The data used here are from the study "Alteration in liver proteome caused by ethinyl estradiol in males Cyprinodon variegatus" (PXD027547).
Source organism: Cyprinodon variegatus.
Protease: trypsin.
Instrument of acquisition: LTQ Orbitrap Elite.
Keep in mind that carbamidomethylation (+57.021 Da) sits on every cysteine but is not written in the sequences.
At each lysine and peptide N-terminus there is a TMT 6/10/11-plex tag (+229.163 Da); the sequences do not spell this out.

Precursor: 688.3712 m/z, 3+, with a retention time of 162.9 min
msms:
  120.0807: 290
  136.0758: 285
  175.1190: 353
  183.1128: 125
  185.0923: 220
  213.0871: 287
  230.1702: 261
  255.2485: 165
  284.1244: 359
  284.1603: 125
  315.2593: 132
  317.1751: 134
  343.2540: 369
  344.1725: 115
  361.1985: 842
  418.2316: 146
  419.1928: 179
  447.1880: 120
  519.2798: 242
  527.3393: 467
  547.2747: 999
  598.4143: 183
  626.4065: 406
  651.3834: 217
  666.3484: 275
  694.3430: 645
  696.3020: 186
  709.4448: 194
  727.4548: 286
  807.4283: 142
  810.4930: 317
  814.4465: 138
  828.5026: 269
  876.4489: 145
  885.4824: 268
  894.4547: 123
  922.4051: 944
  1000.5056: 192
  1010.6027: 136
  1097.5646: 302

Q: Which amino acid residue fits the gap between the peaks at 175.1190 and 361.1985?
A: The gap amounts to 186.0795; the matching residue is tryptophan (W) at residue mass 186.0793.

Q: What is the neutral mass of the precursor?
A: With 1.00728 as the proton mass, (m/z − 1.00728) × 3 = 2062.092 Da.

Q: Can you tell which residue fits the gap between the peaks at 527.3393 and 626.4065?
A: Here the gap is 99.0672, a match for valine (V) with its residue mass of 99.0684.

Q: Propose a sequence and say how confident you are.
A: {"LPSVTTISIPEGYDWR": 0.99}

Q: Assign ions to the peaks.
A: 136.0758 immonium Y, 175.1190 y1, 185.0923 internal-PS, 230.1702 cleaved tag, 284.1244 internal-PEG, 284.1603 internal-PSV, 315.2593 a1, 343.2540 b1, 344.1725 y2-NH3, 361.1985 y2, 447.1880 internal-PEGY, 527.3393 b3, 598.4143 a4, 626.4065 b4, 709.4448 b5-H2O, 727.4548 b5, 810.4930 b6-H2O, 828.5026 b6, 922.4051 y7, 1010.6027 b8-H2O
Probably co-isolated: GMEFLSAPDAYYVTLR [z=3] - 418.2316 b2, 547.2747 b3, 651.3834 y5, 694.3430 b4, 807.4283 b5, 814.4465 y6, 885.4824 y7, 894.4547 b6, 1000.5056 y8, 1097.5646 y9